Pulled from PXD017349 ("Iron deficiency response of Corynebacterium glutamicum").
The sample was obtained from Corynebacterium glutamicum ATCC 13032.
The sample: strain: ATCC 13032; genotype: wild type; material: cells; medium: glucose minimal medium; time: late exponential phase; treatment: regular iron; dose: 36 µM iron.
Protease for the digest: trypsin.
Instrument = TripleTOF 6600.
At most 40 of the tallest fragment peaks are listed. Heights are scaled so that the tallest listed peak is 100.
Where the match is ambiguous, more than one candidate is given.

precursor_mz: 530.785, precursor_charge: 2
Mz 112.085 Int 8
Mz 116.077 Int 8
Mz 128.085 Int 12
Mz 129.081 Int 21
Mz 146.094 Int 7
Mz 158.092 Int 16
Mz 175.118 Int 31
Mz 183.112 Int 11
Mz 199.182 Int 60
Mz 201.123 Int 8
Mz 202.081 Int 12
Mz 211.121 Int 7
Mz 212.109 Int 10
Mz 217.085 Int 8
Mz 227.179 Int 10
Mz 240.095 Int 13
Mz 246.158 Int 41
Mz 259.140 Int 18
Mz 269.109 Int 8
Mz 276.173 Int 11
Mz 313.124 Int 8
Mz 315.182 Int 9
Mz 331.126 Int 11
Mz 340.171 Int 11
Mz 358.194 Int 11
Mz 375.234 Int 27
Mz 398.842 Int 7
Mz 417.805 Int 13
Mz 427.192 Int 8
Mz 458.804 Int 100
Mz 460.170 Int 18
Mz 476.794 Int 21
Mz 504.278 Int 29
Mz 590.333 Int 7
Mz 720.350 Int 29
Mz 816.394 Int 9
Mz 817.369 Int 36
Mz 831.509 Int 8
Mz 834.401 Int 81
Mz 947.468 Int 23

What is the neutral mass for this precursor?
1059.555 Da, found by subtracting 1.00728 from the m/z and multiplying the difference by 2.

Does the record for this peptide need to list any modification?
Nope.

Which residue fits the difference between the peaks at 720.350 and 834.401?
With a residue mass of 114.043, asparagine (N) matches the gap of 114.051.

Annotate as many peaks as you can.
y_1: 175.118
y_3: 375.234
y_4: 504.278
y_6: 720.350
y_7: 834.401
y_8: 947.468
b_2: 227.179
y_1-NH3: 158.092
y_2-NH3: 259.140
y_7-H2O: 816.394
y_7-NH3: 817.369
a_2: 199.182
VT-H2O internal: 183.112
VT internal: 201.123
NS internal: 202.081
NSE internal: 331.126

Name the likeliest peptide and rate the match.
1) IINSEEVTR (confidence 99%)